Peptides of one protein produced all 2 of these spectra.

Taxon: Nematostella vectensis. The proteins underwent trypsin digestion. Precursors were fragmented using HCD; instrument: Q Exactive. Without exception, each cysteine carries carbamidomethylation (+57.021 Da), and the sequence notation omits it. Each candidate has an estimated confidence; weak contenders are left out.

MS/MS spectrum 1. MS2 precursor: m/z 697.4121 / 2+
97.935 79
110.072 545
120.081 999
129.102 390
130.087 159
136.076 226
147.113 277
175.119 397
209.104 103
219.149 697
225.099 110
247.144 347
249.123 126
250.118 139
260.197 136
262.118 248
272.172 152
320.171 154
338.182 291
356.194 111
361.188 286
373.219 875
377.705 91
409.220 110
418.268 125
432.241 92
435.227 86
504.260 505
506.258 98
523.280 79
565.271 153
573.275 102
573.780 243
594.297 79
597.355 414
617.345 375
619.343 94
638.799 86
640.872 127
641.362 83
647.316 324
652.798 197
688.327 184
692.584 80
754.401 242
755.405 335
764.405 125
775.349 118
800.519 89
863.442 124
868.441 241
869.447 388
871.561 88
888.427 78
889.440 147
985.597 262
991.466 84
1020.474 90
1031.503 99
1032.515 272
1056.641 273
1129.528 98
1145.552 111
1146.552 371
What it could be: {"LSHANAAVVLSAIK": 0.99}
Ions assigned: imm H = 110.072, y1-H2O = 129.102, y1-NH3 = 130.087, y1 = 147.113, y2 = 260.197, b3-H2O = 320.171, b3 = 338.182, internal NAAV = 356.194, b4 = 409.220, y4 = 418.268, b9++ = 432.241, b6 = 594.297, y12++ = 597.355, y13++ = 640.872, b8 = 764.405, y8 = 800.519, y9 = 871.561, y10 = 985.597, y11 = 1056.641

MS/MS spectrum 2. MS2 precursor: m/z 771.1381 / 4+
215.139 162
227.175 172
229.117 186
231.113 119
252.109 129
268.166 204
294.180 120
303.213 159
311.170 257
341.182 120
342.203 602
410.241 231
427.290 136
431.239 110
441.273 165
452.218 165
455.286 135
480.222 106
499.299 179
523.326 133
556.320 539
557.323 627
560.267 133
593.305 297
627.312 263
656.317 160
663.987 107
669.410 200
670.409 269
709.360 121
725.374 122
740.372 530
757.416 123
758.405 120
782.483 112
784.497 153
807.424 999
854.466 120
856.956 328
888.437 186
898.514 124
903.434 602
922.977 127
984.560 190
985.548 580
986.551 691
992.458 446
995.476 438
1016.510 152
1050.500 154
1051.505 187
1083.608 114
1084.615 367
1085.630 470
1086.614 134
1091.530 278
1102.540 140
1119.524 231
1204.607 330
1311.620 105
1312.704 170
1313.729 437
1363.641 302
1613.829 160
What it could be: {"NHLDIFYFSTMVPVNVLVSNAGNMDRK": 0.99}
Ions assigned: b2 = 252.109, y2 = 303.213, internal PVN = 311.170, internal LDI = 342.203, internal VPVN = 410.241, b7++ = 452.218, b4 = 480.222, internal PVNVL = 523.326, b9-H2O++ = 560.267, b5 = 593.305, y13++ = 709.360, b6 = 740.372, y15++ = 807.424, y16++ = 856.956, b7 = 903.434, y9 = 992.458, y19++ = 1016.510, b8 = 1050.500, b8 iso1 = 1051.505, y10 = 1091.530, b9-H2O = 1119.524, y11 = 1204.607, y15 = 1613.829

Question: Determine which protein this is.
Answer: AP complex subunit beta (NEMVEDRAFT_v1g190491, A7SJK8).

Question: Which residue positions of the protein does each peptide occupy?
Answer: LSHANAAVVLSAIK (249-262), NHLDIFYFSTMVPVNVLVSNAGNMDRK (811-837).

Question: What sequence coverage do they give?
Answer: 5% coverage, from 41 of 882 residues.